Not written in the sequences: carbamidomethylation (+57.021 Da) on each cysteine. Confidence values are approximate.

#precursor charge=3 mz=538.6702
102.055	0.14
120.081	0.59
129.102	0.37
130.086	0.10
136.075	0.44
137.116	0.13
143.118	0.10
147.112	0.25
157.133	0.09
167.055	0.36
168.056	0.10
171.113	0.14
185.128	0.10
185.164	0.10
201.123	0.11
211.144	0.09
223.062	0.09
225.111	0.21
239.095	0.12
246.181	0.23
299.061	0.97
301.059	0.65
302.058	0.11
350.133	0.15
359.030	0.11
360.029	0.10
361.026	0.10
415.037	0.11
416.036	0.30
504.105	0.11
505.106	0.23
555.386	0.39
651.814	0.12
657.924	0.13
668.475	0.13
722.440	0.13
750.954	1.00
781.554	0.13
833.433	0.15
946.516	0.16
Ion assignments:
ion	m/z
y1 +K	147.112
y2 +V	246.181
y5 +PLV	555.386
y6 +I	668.475
y7 +I	781.554
y11++	657.924
y12++ +E	722.440
y13++ +G	750.954
b2 +IG	171.113
b7	833.433
b8 +I	946.516
y1-H2O	129.102
y1-NH3	130.086
a2	143.118
internal GEY	350.133
imm(E)	102.055
imm(Y)	136.075
Proposed sequence: IGEYLEKIIPLVVK
Estimated confidence: 0.99
PTMs: none; Molecular formula: C78H132N16O20; Calculated monoisotopic mass: 1612.9804 Da; Mass error: +5.2 ppm; Share of listed intensity explained: 45%; Cleavages seen: 8 of 13; Taxon: Homo sapiens; Measured neutral mass: 1612.989 Da

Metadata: Taxonomy: Homo sapiens. Conditions of this sample: material: prostate tissue (FFPE radical prostatectomy); extract: whole cell protein extract, SAX fractionated; method: Super-SILAC spike-in reference, Q Exactive. Proteins were proteolysed with trypsin. The experiment used HCD for fragmentation.